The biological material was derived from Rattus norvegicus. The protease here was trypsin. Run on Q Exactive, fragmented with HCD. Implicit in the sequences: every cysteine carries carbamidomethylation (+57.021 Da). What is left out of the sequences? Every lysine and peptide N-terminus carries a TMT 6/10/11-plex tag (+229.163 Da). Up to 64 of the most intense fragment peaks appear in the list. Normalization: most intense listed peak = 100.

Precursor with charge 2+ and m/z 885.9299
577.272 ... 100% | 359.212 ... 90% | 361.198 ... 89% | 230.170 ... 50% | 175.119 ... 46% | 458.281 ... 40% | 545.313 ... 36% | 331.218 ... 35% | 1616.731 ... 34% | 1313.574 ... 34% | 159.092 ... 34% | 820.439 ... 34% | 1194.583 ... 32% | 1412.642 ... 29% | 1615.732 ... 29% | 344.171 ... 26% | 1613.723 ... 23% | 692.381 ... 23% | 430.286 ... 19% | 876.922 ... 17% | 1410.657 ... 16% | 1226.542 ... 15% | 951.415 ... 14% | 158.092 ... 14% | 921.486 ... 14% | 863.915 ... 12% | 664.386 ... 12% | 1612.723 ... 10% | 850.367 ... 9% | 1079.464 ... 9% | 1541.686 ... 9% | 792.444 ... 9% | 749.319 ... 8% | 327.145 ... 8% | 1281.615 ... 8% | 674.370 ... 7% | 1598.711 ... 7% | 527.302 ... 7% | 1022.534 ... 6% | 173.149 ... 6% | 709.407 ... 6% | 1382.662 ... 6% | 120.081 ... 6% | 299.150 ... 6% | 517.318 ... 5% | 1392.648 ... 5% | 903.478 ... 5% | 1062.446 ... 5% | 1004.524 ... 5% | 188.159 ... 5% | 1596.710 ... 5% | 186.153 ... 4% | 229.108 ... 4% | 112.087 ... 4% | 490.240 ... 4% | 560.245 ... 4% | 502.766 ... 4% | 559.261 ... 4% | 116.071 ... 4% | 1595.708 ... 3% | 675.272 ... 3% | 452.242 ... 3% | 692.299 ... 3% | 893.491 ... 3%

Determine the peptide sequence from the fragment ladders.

The precursor m/z of 885.9299 at charge 2+ translates to a neutral mass of 1769.845 Da.

The y series goes from the C-terminus, and its starting value is water plus a proton (19.018):
y1 175.119: +156.101 = R
y2 361.198: +186.079 = W
y3 490.240: +129.042 = E
y4 577.272: +87.032 = S
y5 692.299: +115.027 = D
y6 749.319: +57.020 = G
y7 850.367: +101.048 = T
y8 951.415: +101.048 = T
y9 1079.464: +128.049 = Q
y10 1226.542: +147.078 = F
y11 1313.574: +87.032 = S
y12 1412.642: +99.068 = V
The last y ion falls 358.21 short of MH+, which corresponds to E with the terminal +229.16

b series, N-terminal residue first, counted from a proton (1.007):
b1 359.212: +358.205 = E with the terminal +229.16
b2 458.281: +99.069 = V
b3 545.313: +87.032 = S
b4 692.381: +147.068 = F
b5 820.439: +128.058 = Q
b6 921.486: +101.047 = T
b7 1022.534: +101.048 = T
b9 1194.583: +172.049 = perhaps D + G (order unknown)
b10 1281.615: +87.032 = S
b11 1410.657: +129.042 = E
From the final b ion to the full peptide (MH+, water subtracted): 342.18 = perhaps R + W (order unknown)

For the matched peptide, EVSFQTTGDSEWR, the calculated mass is 1769.842 Da.

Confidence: confident, 99%
Identified fragments:
112.087  R-17 immonium
120.081  F immonium
158.092  y1-17
159.092  W immonium
175.119  y1
230.170  whole tag
331.218  a1
344.171  y2-17
359.212  b1
361.198  y2
430.286  a2
458.281  b2
490.240  y3
517.318  a3
527.302  b3-18
545.313  b3
559.261  y4-18
560.245  y4-17
577.272  y4
664.386  a4
674.370  b4-18
675.272  y5-17
692.299  y5
692.381  b4
749.319  y6
792.444  a5
820.439  b5
850.367  y7
876.922  p-18(2+)
893.491  a6
903.478  b6-18
921.486  b6
951.415  y8
1004.524  b7-18
1022.534  b7
1062.446  y9-17
1079.464  y9
1194.583  b9
1226.542  y10
1281.615  b10
1313.574  y11
1382.662  a11
1392.648  b11-18
1410.657  b11
1412.642  y12